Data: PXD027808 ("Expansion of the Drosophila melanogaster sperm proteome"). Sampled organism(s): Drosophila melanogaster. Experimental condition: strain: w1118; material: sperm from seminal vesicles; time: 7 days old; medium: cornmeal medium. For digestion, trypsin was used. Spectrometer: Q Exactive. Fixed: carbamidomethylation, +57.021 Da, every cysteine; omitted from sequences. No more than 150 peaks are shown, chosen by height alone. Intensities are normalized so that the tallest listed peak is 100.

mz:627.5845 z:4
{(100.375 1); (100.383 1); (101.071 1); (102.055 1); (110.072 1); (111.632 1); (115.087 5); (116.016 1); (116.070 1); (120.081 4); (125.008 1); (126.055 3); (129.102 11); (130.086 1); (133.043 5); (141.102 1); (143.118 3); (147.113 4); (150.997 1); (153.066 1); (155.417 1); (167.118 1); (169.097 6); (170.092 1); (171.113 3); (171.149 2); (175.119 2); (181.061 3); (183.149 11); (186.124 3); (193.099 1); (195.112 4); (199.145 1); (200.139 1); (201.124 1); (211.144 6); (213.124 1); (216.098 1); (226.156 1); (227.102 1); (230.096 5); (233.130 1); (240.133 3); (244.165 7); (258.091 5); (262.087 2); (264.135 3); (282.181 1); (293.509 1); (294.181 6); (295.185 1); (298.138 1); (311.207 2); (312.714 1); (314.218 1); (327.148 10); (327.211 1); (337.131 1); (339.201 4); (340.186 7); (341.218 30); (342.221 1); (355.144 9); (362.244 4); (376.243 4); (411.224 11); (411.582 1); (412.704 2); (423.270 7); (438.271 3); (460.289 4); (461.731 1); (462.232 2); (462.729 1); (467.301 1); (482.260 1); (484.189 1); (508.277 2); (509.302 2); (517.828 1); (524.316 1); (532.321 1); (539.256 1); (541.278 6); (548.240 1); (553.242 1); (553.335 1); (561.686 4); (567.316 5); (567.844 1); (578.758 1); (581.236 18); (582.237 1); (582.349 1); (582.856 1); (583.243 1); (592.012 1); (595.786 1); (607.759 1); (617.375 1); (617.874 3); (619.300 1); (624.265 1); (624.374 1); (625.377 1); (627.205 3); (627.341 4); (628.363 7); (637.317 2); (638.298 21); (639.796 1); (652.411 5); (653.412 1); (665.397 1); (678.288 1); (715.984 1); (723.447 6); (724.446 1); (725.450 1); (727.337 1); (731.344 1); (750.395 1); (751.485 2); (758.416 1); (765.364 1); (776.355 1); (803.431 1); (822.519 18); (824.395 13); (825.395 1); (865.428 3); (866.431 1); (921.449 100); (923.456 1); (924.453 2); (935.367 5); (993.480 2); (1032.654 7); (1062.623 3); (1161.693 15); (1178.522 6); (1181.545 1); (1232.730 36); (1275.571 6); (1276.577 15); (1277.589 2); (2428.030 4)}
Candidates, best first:
1. GKKPAAVVAPIEAPPCPPCPEPPK	99%
Modifications: only the fixed ones | Chemical formula: C113H183N29O31S2 | Precursor mass error: +0.5 ppm | Bonds covered: 17 of 23 | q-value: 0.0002 | Source protein: AT18705p (NEST:bs17h08, Q9V3G9) | Species: Drosophila melanogaster | Order not fixed by the main ion series: G1-K2, P4-V7, P15-C16, P20-E21
Explained peaks: 921.449 y8, 1232.730 b13, 341.218 y3, 638.298 y11++, 822.519 b9, 581.236 PPCPE internal, 1161.693 b12, 824.395 y7, 411.224 APIE internal, 129.102 y1-H2O, 183.149 PI-CO internal, 355.144 PPC internal, 340.186 PIE internal, 244.165 y2, 1032.654 b11, 211.144 PI internal, 1178.522 y10, 169.097 b2-NH3, 1275.571 y11, 133.043 imm(C(cam)), 652.411 b7, 567.316 y5, 230.096 PC-CO internal, 258.091 PC internal, 339.201 PAAV internal, 195.112 PP internal, 460.289 b10++, 376.243 b8++, 147.113 y1, 240.133 PAA internal, 438.271 PAAVV internal, 186.124 b2, 171.113 y3++, 508.277 PIEAP internal, 751.485 b8, 412.704 y7++, 171.149 VV-CO internal, 130.086 y1-NH3, 665.397 b14++, 411.582 b13+++, 227.102 PE internal, 199.145 VV internal, 102.055 imm(E), 298.138 EAP internal, 484.189 PCPE internal, 314.218 b3, 727.337 y6, 226.156 y2-H2O, 678.288 PPCPEP internal, 282.181 API internal, 167.118 PP-CO internal, 342.221 y3 isotope, 653.412 b7 isotope, 825.395 y7 isotope, 582.237 PPCPE internal isotope